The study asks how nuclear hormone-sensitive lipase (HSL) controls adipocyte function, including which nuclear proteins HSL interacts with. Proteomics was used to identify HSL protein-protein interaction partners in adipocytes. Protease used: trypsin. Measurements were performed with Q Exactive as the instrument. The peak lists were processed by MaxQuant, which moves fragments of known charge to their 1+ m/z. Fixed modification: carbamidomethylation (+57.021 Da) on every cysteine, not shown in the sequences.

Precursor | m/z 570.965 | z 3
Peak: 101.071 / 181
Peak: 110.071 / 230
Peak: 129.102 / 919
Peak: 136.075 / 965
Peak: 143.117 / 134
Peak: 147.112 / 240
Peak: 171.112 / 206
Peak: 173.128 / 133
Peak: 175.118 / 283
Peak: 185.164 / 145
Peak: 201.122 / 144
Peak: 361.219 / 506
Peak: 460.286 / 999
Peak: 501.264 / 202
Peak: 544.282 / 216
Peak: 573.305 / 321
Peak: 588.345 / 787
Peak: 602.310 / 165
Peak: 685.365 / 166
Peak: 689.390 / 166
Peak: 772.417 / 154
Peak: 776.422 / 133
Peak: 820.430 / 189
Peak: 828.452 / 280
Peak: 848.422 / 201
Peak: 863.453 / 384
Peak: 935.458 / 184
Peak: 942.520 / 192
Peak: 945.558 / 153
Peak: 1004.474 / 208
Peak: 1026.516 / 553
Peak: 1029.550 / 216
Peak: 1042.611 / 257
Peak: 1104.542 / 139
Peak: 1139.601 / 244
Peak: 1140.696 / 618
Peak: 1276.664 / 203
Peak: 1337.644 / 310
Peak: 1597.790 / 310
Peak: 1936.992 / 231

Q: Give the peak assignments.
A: y1 +R 175.12 | y3 +SV 361.22 | y4 +V 460.29 | y5 +Q 588.35 | y6 +T 689.39 | y7 +S 776.42 | y8 +S 863.45 | y9 +Y 1026.52 | y10 +L 1139.60 | y11 +H 1276.66 | y14 +GYT 1597.79 | b2 +LG 171.11 | b6 685.37 | b7 +Y 848.42 | b8 +S 935.46 | b9-H2O 1004.47 | a2 143.12 | a7 820.43 | Q immonium 101.07 | H immonium 110.07 | Y immonium 136.08

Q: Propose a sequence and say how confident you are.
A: LGYTHLYSSTQVSVR
Confidence: 99%
Other candidates: nothing close